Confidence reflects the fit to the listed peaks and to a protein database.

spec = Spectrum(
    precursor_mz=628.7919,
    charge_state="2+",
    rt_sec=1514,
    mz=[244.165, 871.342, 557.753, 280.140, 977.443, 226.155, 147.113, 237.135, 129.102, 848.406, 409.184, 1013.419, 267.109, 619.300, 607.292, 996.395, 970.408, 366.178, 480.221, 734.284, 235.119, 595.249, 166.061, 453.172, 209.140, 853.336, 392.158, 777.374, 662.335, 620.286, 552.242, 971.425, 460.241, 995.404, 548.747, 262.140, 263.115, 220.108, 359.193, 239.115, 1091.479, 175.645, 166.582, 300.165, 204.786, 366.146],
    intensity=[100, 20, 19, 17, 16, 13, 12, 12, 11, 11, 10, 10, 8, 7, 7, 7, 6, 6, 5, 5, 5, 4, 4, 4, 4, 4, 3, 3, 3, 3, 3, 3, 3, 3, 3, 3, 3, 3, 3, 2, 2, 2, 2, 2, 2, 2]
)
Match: (+43.01)-VHEADTTTDPK 0.90
PTMs: carbamylation on the N-terminus | Precursor error: +0.9 ppm | Explained intensity: 68% | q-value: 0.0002 | Protein: Serine/arginine repetitive matrix protein 1-like (LOC113503657, A0A7E5WMZ1) | Protein's organism: Trichoplusia ni
Identified fragments: 147.113: y1, 244.165: y2, 359.193: y3, 460.241: y4, 662.335: y6, 848.406: y8, 977.443: y9, 557.753: y10 2+, 280.140: b2, 409.184: b3, 480.221: b4, 595.249: b5, 1013.419: b9, 129.102: y1-H2O, 226.155: y2-H2O, 548.747: y10-H2O 2+, 995.404: b9-H2O, 239.115: internal HE-CO, 267.109: internal HE, 453.172: internal HEAD

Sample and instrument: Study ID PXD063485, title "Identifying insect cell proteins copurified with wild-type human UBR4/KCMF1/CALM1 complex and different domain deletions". The origin of the sample is Trichoplusia ni. Sample details: strain: High Five cells; material: purified recombinant human UBR4/KCMF1/CALM1 complex with copurified insect proteins; extract: HisTrap affinity and size-exclusion purification. Enzyme: trypsin. Note that the data were acquired on Orbitrap Exploris 480 with HCD fragmentation.